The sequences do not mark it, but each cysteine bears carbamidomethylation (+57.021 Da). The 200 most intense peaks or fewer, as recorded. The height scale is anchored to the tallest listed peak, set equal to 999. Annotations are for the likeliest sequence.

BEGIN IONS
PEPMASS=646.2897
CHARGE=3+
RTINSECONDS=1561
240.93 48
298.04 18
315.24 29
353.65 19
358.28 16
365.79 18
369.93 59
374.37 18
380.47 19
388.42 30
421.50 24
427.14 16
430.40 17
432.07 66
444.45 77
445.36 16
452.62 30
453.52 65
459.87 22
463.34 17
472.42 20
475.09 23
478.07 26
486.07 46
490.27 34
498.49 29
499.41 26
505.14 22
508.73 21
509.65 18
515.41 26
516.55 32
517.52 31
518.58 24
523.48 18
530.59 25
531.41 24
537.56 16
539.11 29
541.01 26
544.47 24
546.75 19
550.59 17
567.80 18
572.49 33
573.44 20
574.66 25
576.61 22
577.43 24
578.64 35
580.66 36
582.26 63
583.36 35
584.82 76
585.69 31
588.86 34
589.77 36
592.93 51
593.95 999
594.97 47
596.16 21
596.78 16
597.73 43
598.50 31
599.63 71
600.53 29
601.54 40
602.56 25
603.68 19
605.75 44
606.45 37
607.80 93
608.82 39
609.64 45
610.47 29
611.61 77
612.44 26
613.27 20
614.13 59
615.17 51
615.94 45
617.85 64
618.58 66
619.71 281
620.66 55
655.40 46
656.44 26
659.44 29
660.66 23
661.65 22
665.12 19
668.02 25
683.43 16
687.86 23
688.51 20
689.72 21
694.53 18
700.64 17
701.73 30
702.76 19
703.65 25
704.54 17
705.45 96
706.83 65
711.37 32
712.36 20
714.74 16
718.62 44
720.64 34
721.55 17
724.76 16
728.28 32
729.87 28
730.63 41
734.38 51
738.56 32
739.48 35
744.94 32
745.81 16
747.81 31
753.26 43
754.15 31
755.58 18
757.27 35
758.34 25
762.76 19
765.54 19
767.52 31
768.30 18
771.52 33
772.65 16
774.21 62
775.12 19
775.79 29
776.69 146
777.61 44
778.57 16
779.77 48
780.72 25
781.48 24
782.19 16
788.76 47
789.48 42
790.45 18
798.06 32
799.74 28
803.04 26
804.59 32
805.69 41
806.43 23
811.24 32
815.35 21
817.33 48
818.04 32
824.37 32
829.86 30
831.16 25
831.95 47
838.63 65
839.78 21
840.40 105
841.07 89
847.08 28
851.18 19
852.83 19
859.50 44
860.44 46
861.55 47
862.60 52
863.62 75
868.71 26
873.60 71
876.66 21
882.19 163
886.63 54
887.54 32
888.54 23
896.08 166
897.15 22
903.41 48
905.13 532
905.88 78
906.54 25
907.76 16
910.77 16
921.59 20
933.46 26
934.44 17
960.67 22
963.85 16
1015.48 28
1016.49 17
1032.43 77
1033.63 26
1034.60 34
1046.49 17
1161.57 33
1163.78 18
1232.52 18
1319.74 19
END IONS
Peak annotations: y4 = 490.27, y6 = 705.45, y9 = 1034.60, y14^2+ = 840.40, y15^2+ = 905.13, b7 = 903.41, b8 = 1032.43, b9 = 1161.57, b10-H2O^2+ = 607.80, b15^2+ or y15-H2O^2+ = 896.08
Assignment: KEEEEEEEEASKEVS(fo)K
Estimated confidence: fairly high
Modified residues: formylation on S15; Chemical formula: C78H125N19O38; Calculated monoisotopic mass: 1935.8433 Da; Precursor error: +2.1 ppm; Backbone bonds with an ion: 7 of 15; From protein: Alpha-internexin (Ina, P46660); Residues: 448-463; Organism: Mus musculus; Order taken from the database: S11-K12, E13-K16

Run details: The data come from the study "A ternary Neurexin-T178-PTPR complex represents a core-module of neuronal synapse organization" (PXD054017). The study covers Mus musculus and Rattus norvegicus. Conditions of this sample: material: brain membrane fraction; treatment: control IgG affinity purification; method: Orbitrap Elite, CID top10. The protein sample was treated with trypsin for digestion. Spectra were acquired by CID fragmentation. Expect fragment mass errors of up to 0.5 m/z.